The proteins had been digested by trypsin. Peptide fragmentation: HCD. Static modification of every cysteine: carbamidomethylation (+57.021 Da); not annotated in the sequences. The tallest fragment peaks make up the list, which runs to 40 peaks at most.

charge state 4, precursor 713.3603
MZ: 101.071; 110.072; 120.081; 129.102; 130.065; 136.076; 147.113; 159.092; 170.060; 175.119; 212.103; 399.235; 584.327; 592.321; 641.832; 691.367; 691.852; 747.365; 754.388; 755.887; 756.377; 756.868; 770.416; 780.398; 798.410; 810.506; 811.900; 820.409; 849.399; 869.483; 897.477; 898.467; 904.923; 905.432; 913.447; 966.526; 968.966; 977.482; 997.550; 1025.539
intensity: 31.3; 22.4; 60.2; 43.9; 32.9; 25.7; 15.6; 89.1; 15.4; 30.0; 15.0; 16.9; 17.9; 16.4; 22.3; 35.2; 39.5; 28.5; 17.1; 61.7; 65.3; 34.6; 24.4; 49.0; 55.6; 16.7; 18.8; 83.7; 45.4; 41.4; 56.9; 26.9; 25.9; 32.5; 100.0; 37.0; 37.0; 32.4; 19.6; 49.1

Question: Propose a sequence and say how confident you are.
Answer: {"EIRPNSTVQWEEVCRPWVSGHRK": "99%"}

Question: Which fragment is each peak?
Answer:
- 101.071: Imm-Q
- 110.072: Imm-H
- 129.102: y1-H2O
- 147.113: y1
- 159.092: Imm-W
- 212.103: internal-PN
- 399.235: b3
- 584.327: y5
- 592.321: b5-H2O
- 641.832: y10 2+
- 691.367: y11 2+
- 755.887: y12 2+
- 756.377: b18 3+
- 770.416: a7
- 780.398: b7-H2O
- 798.410: b7
- 811.900: y13-NH3 2+
- 820.409: y13 2+
- 869.483: a8
- 897.477: b8
- 913.447: y14 2+
- 966.526: y8
- 968.966: y15-NH3 2+
- 977.482: y15 2+
- 1025.539: b9

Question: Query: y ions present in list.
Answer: y1, y5, y8, y10, y11, y12, y13, y14 and y15.

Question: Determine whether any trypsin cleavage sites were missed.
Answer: The missed-cleavage count is 1, with no cut after R22.

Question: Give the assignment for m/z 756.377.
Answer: m/z 756.377 is labelled b18 3+, which refers to the first 18 residues (EIRPNSTVQWEEVCRPWV), charge 3+.

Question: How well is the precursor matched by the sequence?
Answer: m/z calculated: 713.3609. Resulting error: -0.8 ppm.